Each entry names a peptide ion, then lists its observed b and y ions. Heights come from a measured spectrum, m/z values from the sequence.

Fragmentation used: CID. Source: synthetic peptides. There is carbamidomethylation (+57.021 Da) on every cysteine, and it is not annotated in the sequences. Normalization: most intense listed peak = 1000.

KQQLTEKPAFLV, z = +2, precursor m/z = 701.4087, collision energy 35
(231.1703;40) y2
(257.1608;80) b2
(378.2387;30) y3
(385.2194;70) b3
(402.2367;30) y7 2+
(428.7480;20) b7 2+
(452.7606;20) y8 2+
(477.2744;20) b8 2+
(498.3035;240) b4
(509.3026;10) y9 2+
(512.7929;50) b9 2+
(546.3286;320) y5
(573.3319;70) y10 2+
(586.3271;310) b10 2+
(599.3511;160) b5
(637.3611;100) y11 2+
(642.8691;1000) b11 2+
(674.4236;440) y6
(728.3937;390) b6
(803.4662;140) y7
(856.4887;560) b7
(904.5139;360) y8
(953.5414;30) b8
(1017.5979;240) y9
(1024.5786;150) b9
(1145.6565;220) y10
(1171.6470;90) b10
(1273.7151;130) y11
(1284.7311;20) b11

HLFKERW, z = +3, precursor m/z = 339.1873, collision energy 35
(205.0972;360) y1
(245.6241;40) y3 2+
(251.1503;680) b2
(263.6605;160) b4 2+
(309.6715;160) y4 2+
(328.1818;320) b5 2+
(361.1983;320) y2
(383.2057;360) y5 2+
(398.2187;440) b3
(406.2323;400) b6 2+
(439.7478;560) y6 2+
(490.2408;1000) y3
(526.3137;40) b4
(618.3358;80) y4

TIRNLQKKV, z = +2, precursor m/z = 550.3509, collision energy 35
(246.1812;140) y2
(371.2401;30) b3
(374.2762;60) y3
(427.7640;50) b7 2+
(443.2851;30) y7 2+
(485.2831;40) b4
(491.8115;1000) b8 2+
(499.8271;10) y8 2+
(502.3347;20) y4
(598.3671;70) b5
(726.4257;270) b6
(729.4617;10) y6
(854.5207;530) b7
(885.5629;10) y7

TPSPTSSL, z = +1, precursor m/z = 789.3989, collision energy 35
(286.1397;60) b3
(306.1660;20) y3
(383.1925;40) b4
(407.2137;20) y4
(484.2402;100) b5
(504.2664;1000) y5
(571.2722;150) b6
(591.2985;450) y6
(658.3043;190) b7
(688.3512;110) y7

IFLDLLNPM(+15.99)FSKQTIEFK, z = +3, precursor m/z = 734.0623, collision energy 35
(261.1598;60) b2
(374.2438;20) b3
(489.2708;40) b4
(490.7742;10) y8 2+
(564.3084;10) y9 2+
(602.3548;50) b5
(637.3555;20) y5
(686.3525;120) y11 2+
(715.4389;160) b6
(718.3864;50) b12 2+
(743.3740;130) y12 2+
(765.4141;10) y6
(782.4156;10) b13 2+
(799.9160;260) y13 2+
(829.4818;20) b7
(832.9395;20) b14 2+
(856.4580;140) y14 2+
(889.4815;20) b15 2+
(893.5091;20) y7
(913.9715;380) y15 2+
(954.0028;20) b16 2+
(970.5135;1000) y16 2+
(980.5411;20) y8
(1027.5370;20) b17 2+
(1044.0477;50) y17 2+

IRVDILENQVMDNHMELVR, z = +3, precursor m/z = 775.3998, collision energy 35
(270.1924;50) b2
(274.1874;40) y2
(324.1809;20) y5 2+
(355.7316;30) b6 2+
(369.2609;30) b3
(387.2714;190) y3
(392.7104;150) y6 2+
(420.2529;40) b7 2+
(449.7318;220) y7 2+
(477.2744;130) b8 2+
(484.2878;350) b4
(507.2453;120) y8 2+
(516.3140;300) y4
(541.3036;310) b9 2+
(572.7655;350) y9 2+
(590.8379;70) b10 2+
(597.3719;330) b5
(622.2997;170) y10 2+
(647.3545;570) y5
(656.3581;50) b11 2+
(686.3290;110) y11 2+
(710.4559;490) b6
(713.8716;330) b12 2+
(743.3505;290) y12 2+
(784.4134;190) y6
(807.8718;60) y13 2+
(839.4985;820) b7
(864.4138;140) y14 2+
(898.4564;320) y7
(904.9427;200) b15 2+
(920.9559;230) y15 2+
(953.5414;240) b8
(969.4641;430) b16 2+
(978.4693;80) y16 2+
(1013.4833;580) y8
(1026.0061;370) b17 2+
(1028.0035;110) y17 2+
(1075.5403;400) b18 2+
(1081.6000;430) b9
(1144.5238;1000) y9
(1180.6685;250) b10
(1243.5922;230) y10
(1311.7090;80) b11
(1371.6508;20) y11
(1426.7358;140) b12
(1485.6937;20) y12
(1540.7788;60) b13

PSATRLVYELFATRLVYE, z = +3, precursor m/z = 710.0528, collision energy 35
(311.1237;260) y2
(410.1922;20) y3
(509.2718;20) b9 2+
(523.2762;20) y4
(565.8138;60) b10 2+
(639.3481;30) b11 2+
(674.8666;20) b12 2+
(679.3774;20) y5
(725.4304;10) b7
(780.4250;30) y6
(803.4410;110) b14 2+
(851.4622;40) y7
(859.9830;240) b15 2+
(909.5173;1000) b16 2+
(991.0489;310) b17 2+
(998.5306;20) y8

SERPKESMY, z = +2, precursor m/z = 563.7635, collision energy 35
(182.0812;104) y1
(217.0819;73) b2
(313.1216;115) y2
(329.1493;10) y5 2+
(364.1903;73) b6 2+
(373.1830;458) b3
(377.6756;31) y6 2+
(400.1537;52) y3
(407.7063;94) b7 2+
(455.7262;469) y7 2+
(470.2358;31) b4
(473.2266;1000) b8 2+
(520.2475;73) y8 2+
(529.1963;52) y4
(598.3307;240) b5
(657.2913;10) y5
(727.3734;365) b6
(754.3440;188) y6
(814.4053;146) b7
(910.4451;62) y7
(945.4459;135) b8